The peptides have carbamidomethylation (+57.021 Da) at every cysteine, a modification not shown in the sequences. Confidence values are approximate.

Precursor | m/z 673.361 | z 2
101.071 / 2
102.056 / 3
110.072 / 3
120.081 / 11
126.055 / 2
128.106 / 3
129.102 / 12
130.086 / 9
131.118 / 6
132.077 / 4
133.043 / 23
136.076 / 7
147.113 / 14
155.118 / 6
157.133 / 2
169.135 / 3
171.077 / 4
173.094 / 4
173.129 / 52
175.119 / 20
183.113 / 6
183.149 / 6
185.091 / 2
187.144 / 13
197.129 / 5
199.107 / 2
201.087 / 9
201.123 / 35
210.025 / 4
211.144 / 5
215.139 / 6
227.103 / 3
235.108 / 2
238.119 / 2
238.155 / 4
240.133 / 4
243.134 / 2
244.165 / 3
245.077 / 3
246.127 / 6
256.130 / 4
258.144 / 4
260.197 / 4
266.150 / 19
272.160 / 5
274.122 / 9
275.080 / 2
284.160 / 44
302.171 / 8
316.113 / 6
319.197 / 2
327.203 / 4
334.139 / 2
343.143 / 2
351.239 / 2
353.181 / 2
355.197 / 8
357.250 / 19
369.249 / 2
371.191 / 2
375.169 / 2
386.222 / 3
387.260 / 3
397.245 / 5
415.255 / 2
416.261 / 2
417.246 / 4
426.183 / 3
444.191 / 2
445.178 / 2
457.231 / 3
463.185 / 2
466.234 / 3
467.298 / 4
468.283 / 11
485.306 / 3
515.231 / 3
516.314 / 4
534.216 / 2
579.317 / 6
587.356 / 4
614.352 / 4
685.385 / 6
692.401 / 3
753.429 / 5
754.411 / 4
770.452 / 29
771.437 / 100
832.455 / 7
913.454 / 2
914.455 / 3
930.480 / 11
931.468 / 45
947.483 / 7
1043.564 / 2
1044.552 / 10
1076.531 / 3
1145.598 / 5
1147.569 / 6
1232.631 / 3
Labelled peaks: 175.119 y1, 417.246 y3, 516.314 y4, 587.356 y5, 771.437 y7, 386.222 y7++, 931.468 y8, 466.234 y8++, 1044.552 y9, 1145.598 y10, 1232.631 y11, 201.123 b2, 302.171 b3, 415.255 b4, 753.429 y7-H2O, 754.411 y7-NH3, 913.454 y8-H2O, 457.231 y8-H2O++, 183.113 b2-H2O, 284.160 b3-H2O, 397.245 b4-H2O, 173.129 a2, 387.260 a4, 185.091 internal PS, 187.144 internal TL-CO, 197.129 internal TL-H2O, 215.139 internal TL, 238.119 internal PSA-H2O, 240.133 internal SAV-H2O, 243.134 internal LQ(deam), 246.127 internal LC-CO, 256.130 internal PSA, 258.144 internal SAV, 274.122 internal LC, 355.197 internal PSAV, 375.169 internal TLC, 468.283 internal PSAVL, 133.043 imm(C(cam))
Best match: LSTLCPSAVLQ(deam)R [0.99]
Mods: deamidation on Q11; Elemental formula: C57H100N16O19S; Monoisotopic mass: 1344.7071 Da; Bonds covered: 9 of 11; Protein match: Cullin-associated NEDD8-dissociated protein 1 (CAND1, Q86VP6); Position in protein: 1130-1141; Precursor neutral mass: 1344.707 Da; Stretches of unproven order: P6-S7, L10-Q11

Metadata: The sample was prepared from Homo sapiens. Recorded for this sample: material: ejaculated spermatozoa. The peptides result from digestion with trypsin. Ion dissociation was performed by HCD.